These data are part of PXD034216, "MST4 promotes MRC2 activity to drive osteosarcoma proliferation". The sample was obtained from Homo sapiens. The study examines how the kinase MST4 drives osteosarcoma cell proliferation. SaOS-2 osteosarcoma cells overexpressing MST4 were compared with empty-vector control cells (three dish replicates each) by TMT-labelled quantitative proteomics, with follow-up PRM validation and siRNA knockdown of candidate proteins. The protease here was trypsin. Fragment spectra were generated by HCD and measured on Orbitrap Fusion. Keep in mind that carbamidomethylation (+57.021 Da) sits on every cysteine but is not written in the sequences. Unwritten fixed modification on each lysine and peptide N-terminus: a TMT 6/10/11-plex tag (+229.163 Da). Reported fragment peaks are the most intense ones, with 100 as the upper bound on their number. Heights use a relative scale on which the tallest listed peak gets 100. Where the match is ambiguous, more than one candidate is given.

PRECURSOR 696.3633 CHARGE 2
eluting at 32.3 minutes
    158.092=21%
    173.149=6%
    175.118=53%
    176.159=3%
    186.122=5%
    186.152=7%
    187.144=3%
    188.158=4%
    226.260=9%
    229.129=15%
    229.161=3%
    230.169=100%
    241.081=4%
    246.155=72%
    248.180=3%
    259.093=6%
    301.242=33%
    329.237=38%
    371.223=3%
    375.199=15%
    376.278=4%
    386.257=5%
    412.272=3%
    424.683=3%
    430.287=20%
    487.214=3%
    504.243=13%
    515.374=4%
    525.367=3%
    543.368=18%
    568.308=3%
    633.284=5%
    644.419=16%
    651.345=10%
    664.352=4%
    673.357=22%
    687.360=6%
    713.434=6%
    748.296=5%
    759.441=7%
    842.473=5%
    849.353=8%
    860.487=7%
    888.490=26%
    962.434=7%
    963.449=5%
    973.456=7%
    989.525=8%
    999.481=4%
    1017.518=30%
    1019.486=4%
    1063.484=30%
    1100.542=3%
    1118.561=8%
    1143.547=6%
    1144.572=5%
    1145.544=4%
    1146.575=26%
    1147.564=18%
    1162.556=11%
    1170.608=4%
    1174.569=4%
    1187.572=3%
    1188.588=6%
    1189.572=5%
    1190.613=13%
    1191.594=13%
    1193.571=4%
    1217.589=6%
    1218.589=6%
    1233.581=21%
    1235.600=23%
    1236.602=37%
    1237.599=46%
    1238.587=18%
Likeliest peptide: VTLTS(fo)EEEAR
Confidence: 90%
Matched intensity: 62%
Backbone bonds with an ion: 9 of 9
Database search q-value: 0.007
Protein's organism: Homo sapiens
Fragment assignments:
230.169 → tag ion
246.155 → y2
175.118 → y1
329.237 → b1
301.242 → a1
1017.518 → b7
1063.484 → y9
888.490 → b6
1146.575 → b8
158.092 → y1-NH3
430.287 → b2
543.368 → b3
644.419 → b4
375.199 → y3
229.129 → y2-NH3
504.243 → y4
849.353 → y7
989.525 → a7
962.434 → y8
860.487 → a6
759.441 → b5
1218.589 → b9 isotope
1217.589 → b9
687.360 → precursor-H2O 2+
259.093 → internal EE
748.296 → y6
633.284 → y5
515.374 → a3
241.081 → internal EE-H2O
412.272 → b2-H2O
525.367 → b3-H2O
487.214 → y4-NH3